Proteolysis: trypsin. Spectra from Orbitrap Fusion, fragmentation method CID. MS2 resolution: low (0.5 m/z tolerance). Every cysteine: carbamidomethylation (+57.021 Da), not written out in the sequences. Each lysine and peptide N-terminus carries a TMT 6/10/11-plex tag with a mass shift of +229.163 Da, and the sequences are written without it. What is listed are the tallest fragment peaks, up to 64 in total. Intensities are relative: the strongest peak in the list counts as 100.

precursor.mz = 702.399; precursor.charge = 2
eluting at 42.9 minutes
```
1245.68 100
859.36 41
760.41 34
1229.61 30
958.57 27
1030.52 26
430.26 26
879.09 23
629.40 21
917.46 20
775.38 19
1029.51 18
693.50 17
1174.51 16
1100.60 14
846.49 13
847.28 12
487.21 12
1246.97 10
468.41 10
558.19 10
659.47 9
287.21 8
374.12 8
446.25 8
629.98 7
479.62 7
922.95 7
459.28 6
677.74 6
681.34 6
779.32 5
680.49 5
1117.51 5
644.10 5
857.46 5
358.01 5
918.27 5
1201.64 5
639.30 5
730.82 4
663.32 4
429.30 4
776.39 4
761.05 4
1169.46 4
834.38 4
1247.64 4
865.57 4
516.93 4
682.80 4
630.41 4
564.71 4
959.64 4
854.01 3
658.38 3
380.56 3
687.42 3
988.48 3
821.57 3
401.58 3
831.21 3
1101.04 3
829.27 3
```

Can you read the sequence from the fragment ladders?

A neutral mass of 1402.783 Da follows from the precursor at m/z 702.399 with charge 2+.

y series, C-terminal residue first, counted from water plus a proton (19.018):
y 446.25: +427.23 = residues not identified by this step
y 775.38: +329.13 = residues not identified by this step
y 846.49: +71.11 = A
y 917.46: +70.97 = A
y 1030.52: +113.06 = L/I
y 1117.51: +86.99 = S
Taking the last y ion from MH+ leaves 286.28 = G with the terminal +229.16

b series read N-terminus first; origin at a proton (1.007):
b1 287.21: +286.20 = G with the terminal +229.16
b2 374.12: +86.91 = S
b3 487.21: +113.09 = L/I
b4 558.19: +70.98 = A
b5 629.40: +71.21 = A
b6 760.41: +131.01 = M
b7 859.36: +98.95 = V
b8 958.57: +99.21 = V
b9 1029.51: +70.94 = A
b10 1100.60: +71.09 = A
b11 1229.61: +129.01 = E
From the end of the b ladder to the whole peptide (MH+, less water): 156.17 = R

So the match is GSLAAMVVAAER, and its mass works out to 1402.781 Da. The mass differences alone cannot distinguish L from I.

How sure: secure, 99%
Fragment matches: b1 at 287.21, b2 at 374.12, y4 at 446.25, b3 at 487.21, b4 at 558.19, b5 at 629.40, prec-H2O++ at 693.50, b6 at 760.41, y7 at 775.38, y7 isotope at 776.39, y8 at 846.49, b7 at 859.36, y9 at 917.46, y9 isotope at 918.27, b8 at 958.57, b8 isotope at 959.64, b9 at 1029.51, y10 at 1030.52, b10 at 1100.60, y11 at 1117.51, a11 at 1201.64, b11 at 1229.61